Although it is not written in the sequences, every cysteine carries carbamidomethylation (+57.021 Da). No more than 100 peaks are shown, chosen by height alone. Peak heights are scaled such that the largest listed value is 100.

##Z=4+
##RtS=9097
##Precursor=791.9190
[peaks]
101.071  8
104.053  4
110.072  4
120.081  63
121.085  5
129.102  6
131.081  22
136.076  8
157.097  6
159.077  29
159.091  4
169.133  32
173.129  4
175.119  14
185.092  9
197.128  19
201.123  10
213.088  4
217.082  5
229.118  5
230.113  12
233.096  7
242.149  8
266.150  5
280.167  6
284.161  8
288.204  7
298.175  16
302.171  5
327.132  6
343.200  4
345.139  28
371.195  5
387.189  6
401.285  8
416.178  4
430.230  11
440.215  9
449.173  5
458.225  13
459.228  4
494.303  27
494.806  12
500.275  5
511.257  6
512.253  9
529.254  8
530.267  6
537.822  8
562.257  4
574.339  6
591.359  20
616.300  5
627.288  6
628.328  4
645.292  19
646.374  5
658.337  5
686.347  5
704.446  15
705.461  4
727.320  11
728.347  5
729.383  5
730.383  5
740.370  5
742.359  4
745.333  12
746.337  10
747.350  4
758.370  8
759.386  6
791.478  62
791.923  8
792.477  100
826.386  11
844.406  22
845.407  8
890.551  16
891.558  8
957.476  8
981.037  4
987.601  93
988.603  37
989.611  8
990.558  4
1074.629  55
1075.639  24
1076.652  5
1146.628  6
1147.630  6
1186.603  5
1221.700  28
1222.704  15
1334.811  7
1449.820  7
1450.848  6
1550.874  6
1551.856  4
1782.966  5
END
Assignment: SAADIASEVLQTPVTMTDLFSPVSIW[Trp->Kynurenin]LLR [strong]
PTMs: oxidation to kynurenine on W26
Molecular formula: C142H230N34O45S
Calculated monoisotopic mass: 3163.6475 Da
Source protein: UDP-glucuronosyltransferase 1A7 (Ugt1a7, Q6ZQM8)
Protein positions: 227-255
Taxon: Mus musculus
Neutral mass: 3163.647 Da
Peaks accounted for: Q immonium at 101.071; M immonium at 104.053; F immonium at 120.081; F immonium iso1 at 121.085; a(2) at 131.081; internal SP-CO at 157.097; b(2) at 159.077; W immonium at 159.091; internal PV-CO at 169.133; internal VT-CO at 173.129; y(1) at 175.119; internal SP at 185.092; internal PV at 197.128; internal VT at 201.123; internal SE at 217.082; internal DI at 229.118; b(3) at 230.113; internal TM at 233.096; internal LQ at 242.149; internal SPV-H2O at 266.150; internal TPV-H2O at 280.167; internal SPV at 284.161; y(2) at 288.204; internal TPV at 298.175; b(4)-H2O at 327.132; internal LQT at 343.200; b(4) at 345.139; internal AADI at 371.195; internal DIAS at 387.189; y(3) at 401.285; a(5) at 430.230; b(5)-H2O at 440.215; internal TMTD at 449.173; b(5) at 458.225; b(5) iso1 at 459.228; y(8)++ at 494.303; y(8)++ iso1 at 494.806; b(6)-H2O at 511.257; b(6) at 529.254; internal PVTMT at 530.267; y(9)++ at 537.822; y(4)-NH3 at 574.339; y(4) at 591.359; b(7) at 616.300; internal PVTMTD at 645.292; y(5) at 704.446; b(8)-H2O at 727.320; b(8) at 745.333; b(8) iso1 at 746.337; precursor++++ at 791.923; b(9)-H2O at 826.386; b(9) at 844.406; b(9) iso1 at 845.407; y(7) at 890.551; y(7) iso1 at 891.558; b(10) at 957.476; y(17)-H2O++ at 981.037; y(8) at 987.601; y(8) iso1 at 988.603; y(8) iso2 at 989.611; y(9) at 1074.629; y(9) iso1 at 1075.639; b(12) at 1186.603; y(10) at 1221.700; y(10) iso1 at 1222.704; y(11) at 1334.811; y(12) at 1449.820; y(13) at 1550.874; y(15) at 1782.966

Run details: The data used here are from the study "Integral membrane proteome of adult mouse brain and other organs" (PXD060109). The biological source of the sample is Mus musculus. Conditions of this sample: genotype: wild type; material: kidney; extract: integral membrane fraction (carbonate-extracted); time: adult. Enzyme: trypsin.